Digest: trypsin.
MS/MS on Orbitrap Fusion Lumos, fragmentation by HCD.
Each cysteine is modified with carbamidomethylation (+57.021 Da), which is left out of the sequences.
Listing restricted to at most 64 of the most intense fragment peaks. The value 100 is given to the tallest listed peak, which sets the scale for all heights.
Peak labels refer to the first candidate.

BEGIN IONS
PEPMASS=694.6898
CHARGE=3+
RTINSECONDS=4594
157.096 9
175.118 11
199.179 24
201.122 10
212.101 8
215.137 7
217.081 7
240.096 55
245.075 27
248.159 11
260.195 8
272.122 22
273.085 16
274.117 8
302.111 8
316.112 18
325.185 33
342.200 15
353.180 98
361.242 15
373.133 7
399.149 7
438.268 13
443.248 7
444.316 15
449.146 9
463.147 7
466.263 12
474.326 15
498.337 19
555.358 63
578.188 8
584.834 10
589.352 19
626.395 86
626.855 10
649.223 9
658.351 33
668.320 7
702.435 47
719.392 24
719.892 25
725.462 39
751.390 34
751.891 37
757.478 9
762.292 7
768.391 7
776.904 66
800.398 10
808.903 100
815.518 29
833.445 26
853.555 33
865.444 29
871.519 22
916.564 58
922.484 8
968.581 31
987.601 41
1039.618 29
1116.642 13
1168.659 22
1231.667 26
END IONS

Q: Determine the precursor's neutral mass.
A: By the relation M = (m/z − 1.00728) × 3, M is 2081.048 Da.

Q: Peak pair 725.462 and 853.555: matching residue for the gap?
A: For a gap of 128.093, the match is lysine (K), with residue mass 128.095.

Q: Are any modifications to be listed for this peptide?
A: Yes. Modification(s): cyclisation to pyroglutamate on the N-terminus and oxidation on M7.

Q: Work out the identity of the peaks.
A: {"175.118": "y1 +R", "498.337": "y4 +PLL", "555.358": "y5 +G", "626.395": "y6 +A", "725.462": "y7 +V", "853.555": "y8 +K", "968.581": "y9 +D", "1039.618": "y10 +A", "1168.659": "y11 +E", "584.834": "y11(2+)", "658.351": "y12(2+) +M(ox)", "751.390": "y13(2+) +W", "808.903": "y14(2+) +D", "865.444": "y15(2+) +I", "240.096": "b2 +(pyro)-QQ", "353.180": "b3 +L", "466.263": "b4 +I", "719.392": "y13-CH4SO(2+)", "776.904": "y14-CH4SO(2+)", "800.398": "y14-NH3(2+)", "833.445": "y15-CH4SO(2+)", "212.101": "a2", "325.185": "a3", "438.268": "a4", "274.117": "int(DW-CO)", "302.111": "int(DW)", "316.112": "int(EAD)", "342.200": "int(LID)", "449.146": "int(DWM(ox))", "463.147": "int(M(ox)EAD)", "578.188": "int(DWM(ox)E)", "719.892": "y13-CH4SO(2+)+i", "751.891": "y13(2+)+i"}

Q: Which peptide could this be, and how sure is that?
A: (pyro)-QQLIDWM(ox)EADKVAGPLLR
Est. probability: 0.99

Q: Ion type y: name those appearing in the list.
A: y1, y4, y5, y6, y7, y8, y9, y10, y11, y12, y13, y14 and y15.

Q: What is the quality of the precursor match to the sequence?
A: The calculated m/z equals 694.6945; accordingly, the error equals -6.7 ppm.

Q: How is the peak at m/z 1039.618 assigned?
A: The peak at m/z 1039.618 is the ion y10, which here means the last 10 residues (ADKVAGPLLR), charge 1+.